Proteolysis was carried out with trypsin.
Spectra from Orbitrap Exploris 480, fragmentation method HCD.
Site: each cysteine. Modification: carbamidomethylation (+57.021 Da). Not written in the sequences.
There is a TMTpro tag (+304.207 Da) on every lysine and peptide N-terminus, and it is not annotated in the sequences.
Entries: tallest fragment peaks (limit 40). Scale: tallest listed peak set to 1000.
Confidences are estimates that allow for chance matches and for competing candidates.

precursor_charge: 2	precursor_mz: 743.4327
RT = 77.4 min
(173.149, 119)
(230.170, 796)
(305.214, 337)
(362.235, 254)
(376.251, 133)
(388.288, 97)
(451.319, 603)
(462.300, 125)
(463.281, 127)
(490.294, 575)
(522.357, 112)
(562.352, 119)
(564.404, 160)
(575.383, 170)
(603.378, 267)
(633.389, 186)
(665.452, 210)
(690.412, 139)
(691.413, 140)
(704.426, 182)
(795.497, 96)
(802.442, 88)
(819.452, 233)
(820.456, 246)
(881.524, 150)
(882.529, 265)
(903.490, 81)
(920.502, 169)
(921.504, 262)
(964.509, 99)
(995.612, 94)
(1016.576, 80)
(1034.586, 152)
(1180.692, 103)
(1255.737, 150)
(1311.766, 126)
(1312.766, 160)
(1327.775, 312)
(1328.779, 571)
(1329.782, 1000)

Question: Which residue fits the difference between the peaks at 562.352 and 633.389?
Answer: The interval measures 71.037 and matches alanine (A), residue mass 71.037.

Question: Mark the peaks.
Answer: 451.319 y1 | 522.357 y2 | 376.251 b1 | 463.281 b2 | 562.352 b3 | 633.389 b4 | 704.426 b5 | 964.509 b7 | 305.214 whole tag

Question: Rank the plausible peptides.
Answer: ASVAAMEAK (confident, 99%)

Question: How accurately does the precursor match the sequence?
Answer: -0.6 ppm, based on a calculated m/z of 743.4332.

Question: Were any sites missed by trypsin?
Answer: The peptide contains none.